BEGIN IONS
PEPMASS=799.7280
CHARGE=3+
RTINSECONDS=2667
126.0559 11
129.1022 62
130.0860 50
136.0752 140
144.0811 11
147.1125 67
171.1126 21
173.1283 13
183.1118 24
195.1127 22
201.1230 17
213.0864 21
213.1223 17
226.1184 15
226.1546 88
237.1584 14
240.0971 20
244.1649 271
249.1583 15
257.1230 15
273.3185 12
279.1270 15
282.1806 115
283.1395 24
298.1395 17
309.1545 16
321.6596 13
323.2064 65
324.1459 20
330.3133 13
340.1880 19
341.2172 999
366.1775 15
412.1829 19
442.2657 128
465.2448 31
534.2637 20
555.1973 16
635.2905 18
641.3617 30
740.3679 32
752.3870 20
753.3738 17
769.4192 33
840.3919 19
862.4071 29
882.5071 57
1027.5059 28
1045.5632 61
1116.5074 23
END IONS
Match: GPQTVNSSSIYSMYLQQATPPK
P(correct): 90%
Precursor error: -2.5 ppm
Explained intensity: 81%
Bond coverage: 9 of 21
Source protein: Apoptosis-stimulating of p53 protein 1 (PPP1R13B, Q96KQ4)
Location: 570-591
Ions assigned:
* 129.10 = y1-H2O
* 130.09 = y1-NH3
* 136.08 = imm(Y)
* 147.11 = y1
* 171.11 = y3++
* 173.13 = internal TV-CO
* 183.11 = internal TV-H2O
* 195.11 = internal PP
* 201.12 = internal TV
* 213.12 = y4-NH3++
* 226.12 = internal PQ
* 226.15 = y2-H2O
* 244.16 = y2
* 257.12 = internal QQ
* 283.14 = b3
* 323.21 = y3-H2O
* 341.22 = y3
* 366.18 = b4-H2O
* 442.27 = y4
* 465.24 = b5-H2O
* 641.36 = y6
* 752.39 = y7-NH3
* 769.42 = y7
* 882.51 = y8
* 1045.56 = y9

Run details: In terms of species, the sample is from Homo sapiens. Enzyme: trypsin. The technique used to fragment the peptides was HCD.